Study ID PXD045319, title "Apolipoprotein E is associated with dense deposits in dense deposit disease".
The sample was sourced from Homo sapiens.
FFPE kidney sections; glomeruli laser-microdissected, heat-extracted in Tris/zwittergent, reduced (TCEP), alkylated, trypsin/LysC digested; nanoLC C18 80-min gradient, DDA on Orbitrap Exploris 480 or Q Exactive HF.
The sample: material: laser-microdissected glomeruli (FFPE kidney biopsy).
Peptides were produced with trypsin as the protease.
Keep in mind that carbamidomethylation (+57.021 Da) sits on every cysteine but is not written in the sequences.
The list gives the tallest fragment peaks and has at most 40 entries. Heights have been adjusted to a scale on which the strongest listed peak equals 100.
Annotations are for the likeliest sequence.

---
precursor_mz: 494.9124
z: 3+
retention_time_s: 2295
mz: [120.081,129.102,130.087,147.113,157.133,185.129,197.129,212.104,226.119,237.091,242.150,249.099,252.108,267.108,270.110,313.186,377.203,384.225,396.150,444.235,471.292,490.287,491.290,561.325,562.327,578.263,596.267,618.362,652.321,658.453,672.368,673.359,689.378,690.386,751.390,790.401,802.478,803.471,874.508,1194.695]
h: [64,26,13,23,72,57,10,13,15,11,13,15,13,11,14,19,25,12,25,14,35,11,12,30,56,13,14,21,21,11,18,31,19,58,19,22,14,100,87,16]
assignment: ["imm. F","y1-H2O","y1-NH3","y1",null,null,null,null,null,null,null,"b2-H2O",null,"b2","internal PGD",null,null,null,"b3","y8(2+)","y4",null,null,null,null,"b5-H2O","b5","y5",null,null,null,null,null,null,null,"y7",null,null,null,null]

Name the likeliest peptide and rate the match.
EHQ(+0.98)ISPGDFPNLK - almost certain

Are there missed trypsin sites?
No, none.

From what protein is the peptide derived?
EH domain-containing protein 3 (EHD3, Q9NZN3), residues 345 to 357.

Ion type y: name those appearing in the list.
y1, y4, y5, y7 and y8.